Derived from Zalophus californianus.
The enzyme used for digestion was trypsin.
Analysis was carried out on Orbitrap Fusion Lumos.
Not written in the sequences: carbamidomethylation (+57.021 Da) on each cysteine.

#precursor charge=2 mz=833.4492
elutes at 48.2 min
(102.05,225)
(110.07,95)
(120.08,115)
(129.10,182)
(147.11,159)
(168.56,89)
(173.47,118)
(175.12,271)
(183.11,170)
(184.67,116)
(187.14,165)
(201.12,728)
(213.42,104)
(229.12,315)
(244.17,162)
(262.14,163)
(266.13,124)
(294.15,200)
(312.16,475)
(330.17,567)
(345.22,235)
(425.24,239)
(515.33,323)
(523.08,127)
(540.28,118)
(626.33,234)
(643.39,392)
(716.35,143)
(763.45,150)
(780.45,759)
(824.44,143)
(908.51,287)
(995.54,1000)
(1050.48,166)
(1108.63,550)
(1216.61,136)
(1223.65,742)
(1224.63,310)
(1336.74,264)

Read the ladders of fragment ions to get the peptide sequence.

Given a precursor m/z of 833.4492 and a charge of 2+, the neutral mass equals 1664.884 Da.

We read the y series from the C-terminus, starting from water plus a proton (19.018):
y1 175.12: +156.10 = R
y3 345.22: +170.10 = a mass that would fit A + V, or G + L/I
y5 515.33: +170.11 = a mass that would fit A + V, or G + L/I
y6 643.39: +128.06 = Q
y7 780.45: +137.06 = H
y8 908.51: +128.06 = Q
y9 995.54: +87.03 = S
y10 1108.63: +113.09 = L/I
y11 1223.65: +115.02 = D
y12 1336.74: +113.09 = L/I
Subtracting the last y ion from MH+: 329.15 = a stretch that the mass alone does not identify

b-ion series, N-terminus onward, starting at 1.007 (a proton):
b2 229.12: +228.11 = a mass that would fit D + L/I, or E + V, or M + P
b3 330.17: +101.05 = T

Reading, N- to C-terminus: [gap 228.11]TLDLSQHQ[gap 170.11][gap 170.10]R (unresolved stretches are given as masses). Mass does not tell L from I, so L stands for either.

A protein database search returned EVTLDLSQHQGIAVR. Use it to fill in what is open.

EV accounts for the 228.11 gap (calc. 228.111).
GI accounts for the 170.11 gap (calc. 170.106).
AV accounts for the 170.10 gap (calc. 170.106).
The whole peptide comes to 1664.885 Da, against 1664.884 measured.

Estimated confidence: 0.99
Annotation: 995.54 is y9+, 780.45 is y7+, 1223.65 is y11+, 201.12 is a2+, 330.17 is b3+, 1108.63 is y10+, 312.16 is b3-H2O+, 643.39 is y6+, 515.33 is y5+, 229.12 is b2+, 908.51 is y8+, 175.12 is y1+, 1336.74 is y12+, 425.24 is b4-H2O+, 345.22 is y3+, 102.05 is a1+, 824.44 is precursor-H2O++, 266.13 is int QH, 110.07 is immonium H